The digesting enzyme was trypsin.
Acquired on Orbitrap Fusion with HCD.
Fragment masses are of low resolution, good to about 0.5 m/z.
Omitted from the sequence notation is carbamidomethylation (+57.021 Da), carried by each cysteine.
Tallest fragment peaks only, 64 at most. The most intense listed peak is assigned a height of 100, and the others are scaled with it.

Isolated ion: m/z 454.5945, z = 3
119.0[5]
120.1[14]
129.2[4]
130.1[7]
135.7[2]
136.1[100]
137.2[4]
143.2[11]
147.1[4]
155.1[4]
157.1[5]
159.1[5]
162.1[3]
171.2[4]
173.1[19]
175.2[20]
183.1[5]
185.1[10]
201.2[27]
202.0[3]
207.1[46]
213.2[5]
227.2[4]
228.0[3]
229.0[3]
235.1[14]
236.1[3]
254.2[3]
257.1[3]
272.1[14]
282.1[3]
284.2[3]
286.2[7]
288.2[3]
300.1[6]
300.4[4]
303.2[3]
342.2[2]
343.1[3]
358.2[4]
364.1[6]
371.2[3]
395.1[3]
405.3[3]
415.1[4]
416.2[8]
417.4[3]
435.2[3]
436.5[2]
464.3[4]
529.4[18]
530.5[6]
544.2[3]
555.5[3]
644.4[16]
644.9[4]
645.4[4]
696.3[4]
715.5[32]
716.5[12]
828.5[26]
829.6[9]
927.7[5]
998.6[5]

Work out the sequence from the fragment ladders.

From precursor m/z 454.5945 and charge 3+, the neutral mass comes to 1360.762 Da.

y ladder as read from the C-terminus, with water plus a proton (19.018) as the base:
y1 175.2: +156.2 = R
y2 303.2: +128.0 = K/Q
y3 416.2: +113.0 = L/I
y4 529.4: +113.2 = L/I
y5 644.4: +115.0 = D
y6 715.5: +71.1 = A
y7 828.5: +113.0 = L/I
y8 927.7: +99.2 = V
y9 998.6: +70.9 = A
MH+ - last y ion: 363.2 = a gap that this step does not resolve

Reading from the N-terminal end, the b series starts at a proton (1.007):
b2 235.1: +234.1 = a gap that may be A + Y, or F + S, or H + P, or M(+15.99) + S (this step gives no order)
b3 364.1: +129.0 = E
b4 435.2: +71.1 = A

Putting the steps together: [234.1]EAVLADLL(K/Q)R. This is not a full sequence. I and L are not distinguished.

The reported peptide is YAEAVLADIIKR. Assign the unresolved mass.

The gap of 234.1 is YA, calculated 234.100.
Total: 1360.771 Da calculated, 1360.762 Da from the precursor.

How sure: almost certain, 99%
Annotation: 136.1 (imm. Y) | 157.1 (y1-18) | 175.2 (y1) | 207.1 (a2) | 235.1 (b2) | 286.2 (y2-17) | 303.2 (y2) | 358.2 (y6(2+)) | 364.1 (b3) | 416.2 (y3) | 435.2 (b4) | 464.3 (y8(2+)) | 529.4 (y4) | 644.4 (y5) | 715.5 (y6) | 716.5 (y6 13C) | 828.5 (y7) | 829.6 (y7 13C) | 927.7 (y8) | 998.6 (y9)